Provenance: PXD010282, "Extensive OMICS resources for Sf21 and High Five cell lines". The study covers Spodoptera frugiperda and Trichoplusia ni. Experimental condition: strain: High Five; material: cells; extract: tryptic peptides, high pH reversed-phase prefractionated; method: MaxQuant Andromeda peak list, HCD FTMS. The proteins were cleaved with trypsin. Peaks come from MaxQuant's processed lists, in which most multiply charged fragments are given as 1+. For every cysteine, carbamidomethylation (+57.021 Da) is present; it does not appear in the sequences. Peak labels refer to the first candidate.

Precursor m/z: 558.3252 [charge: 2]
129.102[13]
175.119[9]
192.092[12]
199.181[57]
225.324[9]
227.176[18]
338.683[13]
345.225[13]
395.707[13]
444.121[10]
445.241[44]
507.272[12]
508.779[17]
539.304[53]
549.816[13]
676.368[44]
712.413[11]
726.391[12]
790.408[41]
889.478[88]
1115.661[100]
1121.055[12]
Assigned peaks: y1 +R (175.119), y3 +GL (345.225), y5 +GH (539.304), y6 +H (676.368), y6++ (338.683), y7 +N (790.408), y7++ (395.707), y8 +V (889.478), y8++ (445.241), b2 +LI (227.176), a2 (199.181), precursor-NH3++ (549.816)
Hits: {"LIVNHGHGLR": "99%"}
Modifications: none; Chemical formula: C49H82N18O12; Bond coverage: 6 of 9; Protein: Inositol-1-monophosphatase (LOC113492218, A0A7E5VAT8); Protein's organism: Trichoplusia ni; Neutral mass: 1114.636 Da; Residues the ladder does not order: G6-H7, G8-L9